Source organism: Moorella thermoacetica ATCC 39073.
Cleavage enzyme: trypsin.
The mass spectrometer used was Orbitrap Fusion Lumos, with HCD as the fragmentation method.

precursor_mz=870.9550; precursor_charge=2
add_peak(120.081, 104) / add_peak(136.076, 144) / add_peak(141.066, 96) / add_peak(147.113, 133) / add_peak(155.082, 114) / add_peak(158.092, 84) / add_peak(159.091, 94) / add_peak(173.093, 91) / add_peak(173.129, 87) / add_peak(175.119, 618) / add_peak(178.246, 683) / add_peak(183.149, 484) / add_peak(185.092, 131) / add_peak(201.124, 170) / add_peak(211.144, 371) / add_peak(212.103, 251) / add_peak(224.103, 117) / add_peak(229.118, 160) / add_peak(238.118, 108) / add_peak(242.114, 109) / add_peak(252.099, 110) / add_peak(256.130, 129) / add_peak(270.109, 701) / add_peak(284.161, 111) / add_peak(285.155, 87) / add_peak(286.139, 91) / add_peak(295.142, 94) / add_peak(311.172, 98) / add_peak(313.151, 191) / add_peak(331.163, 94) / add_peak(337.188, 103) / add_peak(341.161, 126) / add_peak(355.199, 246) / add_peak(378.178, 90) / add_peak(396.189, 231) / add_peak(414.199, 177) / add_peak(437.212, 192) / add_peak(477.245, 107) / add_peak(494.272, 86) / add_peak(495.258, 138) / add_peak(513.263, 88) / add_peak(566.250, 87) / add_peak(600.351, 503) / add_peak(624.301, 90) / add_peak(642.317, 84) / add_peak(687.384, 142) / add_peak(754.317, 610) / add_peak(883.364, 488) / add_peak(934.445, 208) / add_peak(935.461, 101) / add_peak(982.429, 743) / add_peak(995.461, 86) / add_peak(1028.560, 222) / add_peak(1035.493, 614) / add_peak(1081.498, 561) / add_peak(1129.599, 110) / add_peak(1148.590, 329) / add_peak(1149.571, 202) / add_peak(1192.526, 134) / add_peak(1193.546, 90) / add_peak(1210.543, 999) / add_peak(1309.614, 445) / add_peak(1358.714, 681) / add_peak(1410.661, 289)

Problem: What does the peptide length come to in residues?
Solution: It contains 16 residues.

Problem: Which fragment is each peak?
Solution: 147.113 y1 +K, 600.351 y5, 687.384 y6 +S, 934.445 y8 +SC(cam), 1035.493 y9 +T, 1358.714 y12 +PLI, 270.109 b3 +DGP, 252.099 b3-H2O, 242.114 a3, 341.161 internal PGW, 159.091 imm(W)

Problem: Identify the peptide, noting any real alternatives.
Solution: DGPLPLITSC(cam)SPGWIK
Est. probability: 99%
Likely co-fragmented peptide: GTATTVEVVEGMEFDR [z=2] - 175.119 y1, 331.163 b4, 437.212 y3, 754.317 y6, 883.364 y7, 982.429 y8, 1081.498 y9, 1210.543 y10, 1309.614 y11, 1410.661 y12